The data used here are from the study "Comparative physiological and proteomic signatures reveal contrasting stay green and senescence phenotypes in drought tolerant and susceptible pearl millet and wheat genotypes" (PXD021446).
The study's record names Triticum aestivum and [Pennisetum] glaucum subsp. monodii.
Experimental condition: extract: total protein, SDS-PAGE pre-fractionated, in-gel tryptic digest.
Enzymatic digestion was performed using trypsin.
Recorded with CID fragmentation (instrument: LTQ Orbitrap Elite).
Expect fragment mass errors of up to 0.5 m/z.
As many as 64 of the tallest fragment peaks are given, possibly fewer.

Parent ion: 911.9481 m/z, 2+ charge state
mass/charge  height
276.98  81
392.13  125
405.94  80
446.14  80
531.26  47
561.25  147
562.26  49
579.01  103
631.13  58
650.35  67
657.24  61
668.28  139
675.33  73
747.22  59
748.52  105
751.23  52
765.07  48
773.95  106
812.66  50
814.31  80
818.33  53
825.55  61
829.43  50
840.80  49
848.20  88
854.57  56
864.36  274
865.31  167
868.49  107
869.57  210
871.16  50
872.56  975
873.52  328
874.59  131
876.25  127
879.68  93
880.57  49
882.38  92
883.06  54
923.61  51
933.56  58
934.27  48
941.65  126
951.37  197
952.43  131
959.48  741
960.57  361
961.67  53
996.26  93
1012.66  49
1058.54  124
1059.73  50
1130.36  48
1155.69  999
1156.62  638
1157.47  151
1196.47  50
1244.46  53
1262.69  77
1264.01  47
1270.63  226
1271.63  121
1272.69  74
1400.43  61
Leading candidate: EFFEDPVSPTIDATVR
How sure: 0.99
Also possible: none close
Calculated mass: 1821.8785 Da
Error: +1.7 ppm
Bonds covered: 8 of 15
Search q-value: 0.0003
Order not fixed by the main ion series: E1-F2, F3-E4, P9-I11, A13-R16
Peak assignments:
| m/z | ion |
|---|---|
| 446.14 | y4 |
| 561.25 | y5 |
| 872.56 | y8 |
| 959.48 | y9 |
| 1058.54 | y10 |
| 1155.69 | y11 |
| 1270.63 | y12 |
| 773.95 | y14²⁺ |
| 276.98 | b2 |
| 668.28 | b5 |
| 864.36 | b7 |
| 951.37 | b8 |
| 1262.69 | b11 |
| 657.24 | y6-NH3 |
| 854.57 | y8-H2O |
| 650.35 | b5-H2O |
| 747.22 | b6-H2O |
| 1244.46 | b11-H2O |
| 562.26 | y5 isotope |
| 865.31 | b7 isotope |
| 873.52 | y8 isotope |
| 952.43 | b8 isotope |
| 960.57 | y9 isotope |
| 1059.73 | y10 isotope |
| 1156.62 | y11 isotope |
| 1271.63 | y12 isotope |